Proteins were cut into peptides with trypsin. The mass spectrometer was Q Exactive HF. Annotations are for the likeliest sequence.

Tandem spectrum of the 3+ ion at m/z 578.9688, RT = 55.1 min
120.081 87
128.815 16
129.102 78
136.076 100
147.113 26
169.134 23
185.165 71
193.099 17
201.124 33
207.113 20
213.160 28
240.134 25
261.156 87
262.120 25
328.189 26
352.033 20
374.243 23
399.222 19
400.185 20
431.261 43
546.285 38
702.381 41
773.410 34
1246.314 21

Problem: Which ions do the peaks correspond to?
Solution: 136.08: Y immonium, 261.16: y3, 129.10: y1-18, 185.17: a2, 431.26: y5, 702.38: y8, 546.29: y6, 773.41: y9, 213.16: b2, 328.19: b3, 147.11: y1, 374.24: y4, 399.22: b4

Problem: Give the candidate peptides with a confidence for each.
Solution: VIDAYTADLAGVDGIGGK
Confidence: 0.99